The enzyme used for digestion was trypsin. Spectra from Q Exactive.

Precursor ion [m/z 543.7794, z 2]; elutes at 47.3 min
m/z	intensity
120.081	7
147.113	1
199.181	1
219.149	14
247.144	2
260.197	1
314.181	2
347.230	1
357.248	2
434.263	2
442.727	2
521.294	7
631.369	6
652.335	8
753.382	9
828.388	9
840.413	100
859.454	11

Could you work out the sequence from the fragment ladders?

The precursor is at m/z 543.7794, its charge is 2+, and its neutral mass is 1085.544 Da.

y series, read from the C-terminus, starting from water plus a proton (19.018):
y1 147.113: +128.095 = K
y2 260.197: +113.084 = L/I
y3 347.230: +87.033 = S
y4 434.263: +87.033 = S
y5 521.294: +87.031 = S
y6 652.335: +131.041 = M
y7 753.382: +101.047 = T
y8 840.413: +87.031 = S
What remains between the final y ion and the whole peptide (MH+)? 246.14 = a gap that may be F + V (this step gives no order)

Together the steps give [gap 246.14]STMSSSLK, with each open stretch written as its mass. Mass does not tell L from I, so L stands for either.

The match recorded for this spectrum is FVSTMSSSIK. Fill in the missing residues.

246.14: FV, 246.137 by calculation
Peptide mass: 1085.543 Da (calculated).

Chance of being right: 99%
What each peak is: 147.11 y1 | 260.20 y2 | 347.23 y3 | 434.26 y4 | 521.29 y5 | 652.34 y6 | 753.38 y7 | 840.41 y8 | 247.14 b2 | 219.15 a2 | 120.08 immonium F